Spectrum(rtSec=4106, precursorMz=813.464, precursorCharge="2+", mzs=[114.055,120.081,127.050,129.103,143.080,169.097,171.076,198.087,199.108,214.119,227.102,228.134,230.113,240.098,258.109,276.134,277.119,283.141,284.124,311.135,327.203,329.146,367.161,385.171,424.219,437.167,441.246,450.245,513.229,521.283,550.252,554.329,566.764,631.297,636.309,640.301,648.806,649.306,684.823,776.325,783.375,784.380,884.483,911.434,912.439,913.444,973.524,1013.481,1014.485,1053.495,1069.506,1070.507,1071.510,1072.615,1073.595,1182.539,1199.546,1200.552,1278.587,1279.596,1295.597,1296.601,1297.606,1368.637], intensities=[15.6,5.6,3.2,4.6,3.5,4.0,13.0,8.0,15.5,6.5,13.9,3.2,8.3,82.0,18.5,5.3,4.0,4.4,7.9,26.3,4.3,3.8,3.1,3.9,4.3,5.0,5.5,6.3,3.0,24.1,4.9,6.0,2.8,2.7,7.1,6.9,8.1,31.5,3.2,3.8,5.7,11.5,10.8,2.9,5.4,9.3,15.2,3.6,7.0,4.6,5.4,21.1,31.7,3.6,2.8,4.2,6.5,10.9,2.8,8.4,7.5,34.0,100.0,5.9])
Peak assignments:
mz,ion
973.524,y11
1072.615,y12 +V
143.080,b2 +AA
214.119,b3 +A
327.203,b4 +L
441.246,b5 +N
554.329,b6 +I
424.219,b5-NH3
Peptide call: AAALNIVPTSTGAAKAVA
Confidence: 85%
Alternative assignments: other (confidence 15%)
Modifications: none; Elemental formula: C71H124N20O23; Explained intensity: 7%; Bond coverage: 6 of 17; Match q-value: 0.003; Precursor neutral mass: 1624.913 Da; Termini: one end was not made by the enzyme

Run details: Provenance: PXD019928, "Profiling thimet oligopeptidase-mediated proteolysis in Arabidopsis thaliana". The sample is from Arabidopsis thaliana. Leaves ground in liquid N2, extracted with 10% TCA in acetone; peptides isolated by SCX SPE, desalted on C18; nanoLC on HSS T3 C18, 5-40% acetonitrile gradient; Q Exactive HF-X positive mode, top-20 DDA HCD. Experimental condition: strain: Col-0; material: leaf (rosette); time: 6 weeks; extract: TCA/acetone extract, SCX peptide enrichment. Protein digestion was performed with trypsin. The measurements were made on Q Exactive HF-X.